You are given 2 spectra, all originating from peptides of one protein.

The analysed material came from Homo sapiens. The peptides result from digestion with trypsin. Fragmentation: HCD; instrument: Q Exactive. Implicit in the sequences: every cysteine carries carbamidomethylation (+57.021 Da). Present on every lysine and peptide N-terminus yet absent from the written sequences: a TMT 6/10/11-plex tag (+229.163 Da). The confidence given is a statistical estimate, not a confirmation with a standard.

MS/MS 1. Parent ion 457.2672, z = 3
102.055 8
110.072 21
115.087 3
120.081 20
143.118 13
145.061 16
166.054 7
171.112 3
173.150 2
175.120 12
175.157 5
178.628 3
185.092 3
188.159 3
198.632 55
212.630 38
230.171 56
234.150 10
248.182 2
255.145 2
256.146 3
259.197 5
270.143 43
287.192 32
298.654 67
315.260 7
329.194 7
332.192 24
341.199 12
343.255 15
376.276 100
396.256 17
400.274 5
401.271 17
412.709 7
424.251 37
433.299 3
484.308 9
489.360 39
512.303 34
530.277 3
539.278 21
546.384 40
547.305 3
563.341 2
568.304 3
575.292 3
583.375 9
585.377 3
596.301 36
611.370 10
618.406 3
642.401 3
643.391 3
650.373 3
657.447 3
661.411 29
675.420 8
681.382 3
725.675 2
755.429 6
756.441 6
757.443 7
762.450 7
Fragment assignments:
m/z 376.28: y1 +K
m/z 489.36: y2 +L
m/z 546.38: y3 +G
m/z 661.41: y4 +D
m/z 287.19: b1 +G
m/z 424.25: b2 +H
m/z 212.63: b2++
m/z 539.28: b3 +N(+0.98)
m/z 270.14: b3++
m/z 596.30: b4 +G
m/z 298.65: b4++
m/z 412.71: b6++ +LD
m/z 259.20: a1
m/z 396.26: a2
m/z 568.30: a4
m/z 143.12: internal-GL-CO
m/z 171.11: internal-GL
m/z 110.07: immonium H
m/z 230.17: whole tag
Shortlist: {"GHN(+0.98)GLDGLK": "very high"}

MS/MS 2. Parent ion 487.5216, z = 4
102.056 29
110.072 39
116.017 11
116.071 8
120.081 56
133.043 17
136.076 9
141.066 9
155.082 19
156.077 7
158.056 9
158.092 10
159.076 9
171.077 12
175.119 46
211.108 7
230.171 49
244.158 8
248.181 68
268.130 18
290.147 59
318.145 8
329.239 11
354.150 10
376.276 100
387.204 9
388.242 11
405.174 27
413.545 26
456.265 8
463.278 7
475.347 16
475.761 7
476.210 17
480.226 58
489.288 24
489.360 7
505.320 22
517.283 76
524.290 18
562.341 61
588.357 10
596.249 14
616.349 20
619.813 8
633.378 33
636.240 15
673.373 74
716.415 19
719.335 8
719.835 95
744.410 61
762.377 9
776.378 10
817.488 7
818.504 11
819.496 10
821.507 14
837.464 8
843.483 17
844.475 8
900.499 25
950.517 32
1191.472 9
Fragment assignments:
m/z 376.28: y1 +K
m/z 505.32: y2 +E
m/z 562.34: y3 +G
m/z 633.38: y4 +A
m/z 837.46: y6 +GF
m/z 950.52: y7 +P(+15.99)
m/z 475.76: y7++
m/z 524.29: y8++ +P
m/z 388.24: b2 +TG
m/z 517.28: b3 +E
m/z 616.35: b4 +V
m/z 673.37: b5 +G
m/z 744.41: b6 +A
m/z 843.48: b7 +V
m/z 900.50: b8 +G
m/z 244.16: y2-H2O++
m/z 489.29: a3
m/z 588.36: a4
m/z 716.42: a6
m/z 155.08: internal-GP
m/z 171.08: internal-P(+15.99)G
m/z 211.11: internal-PP(+15.99)
m/z 268.13: internal-GPP(+15.99)
m/z 318.15: internal-P(+15.99)GF
m/z 102.06: immonium E
m/z 120.08: immonium F
m/z 230.17: whole tag
Shortlist: {"TGEVGAVGPP(+15.99)GFAGEK": "high"}

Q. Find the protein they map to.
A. Collagen alpha-2(I) chain (COL1A2, P08123).

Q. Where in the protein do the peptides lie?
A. GHNGLDGLK (181-189), TGEVGAVGPPGFAGEK (831-846).

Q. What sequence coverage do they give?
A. 25 of its 1366 residues (2%).